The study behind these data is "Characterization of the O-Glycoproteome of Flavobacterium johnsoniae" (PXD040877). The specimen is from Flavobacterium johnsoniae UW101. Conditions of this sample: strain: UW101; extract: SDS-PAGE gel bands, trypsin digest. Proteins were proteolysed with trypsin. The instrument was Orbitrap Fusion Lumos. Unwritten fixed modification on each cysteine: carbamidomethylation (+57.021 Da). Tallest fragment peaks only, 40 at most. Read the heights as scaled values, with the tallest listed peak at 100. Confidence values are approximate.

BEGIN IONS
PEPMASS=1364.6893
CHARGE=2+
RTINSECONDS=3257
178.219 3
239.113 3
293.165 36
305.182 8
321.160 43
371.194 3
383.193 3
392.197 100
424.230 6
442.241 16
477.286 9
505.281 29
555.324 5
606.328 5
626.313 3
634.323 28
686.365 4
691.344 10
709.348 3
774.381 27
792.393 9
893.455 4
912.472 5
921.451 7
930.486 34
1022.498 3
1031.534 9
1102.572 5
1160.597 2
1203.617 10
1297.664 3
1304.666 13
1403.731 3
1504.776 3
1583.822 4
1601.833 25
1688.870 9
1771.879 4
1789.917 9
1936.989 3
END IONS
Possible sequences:
1. [+26.0157]-FFALEGTFTSPTVTTATPFMIHTGK, 0.90
Mods: an acetaldehyde adduct on the N-terminus
Precursor mass error: +0.8 ppm
Intensity explained: 96%
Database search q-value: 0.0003
Species: Flavobacterium johnsoniae
Measured neutral mass: 2727.364 Da
Marked peaks: {"392.197": "b3+", "321.160": "b2+", "293.165": "a2+", "930.486": "y8+", "505.281": "b4+", "634.323": "b5+", "774.381": "b7-H2O+", "1601.833": "y15+", "442.241": "y4+", "1304.666": "y12+", "691.344": "b6+", "1203.617": "y11+", "1789.917": "y17+", "792.393": "b7+", "1031.534": "y9+", "1688.870": "y16+", "477.286": "a4+", "305.182": "y3+", "921.451": "b8-H2O+", "424.230": "y4-H2O+", "555.324": "y5+", "1102.572": "y10+", "606.328": "a5+", "912.472": "y8-H2O+", "686.365": "y6+", "1583.822": "y15-H2O+", "1936.989": "y18+", "1022.498": "b9-H2O+", "626.313": "int. PFMIH", "1403.731": "y13+", "371.194": "int. ALEG", "239.113": "int. HT", "1504.776": "y14+"}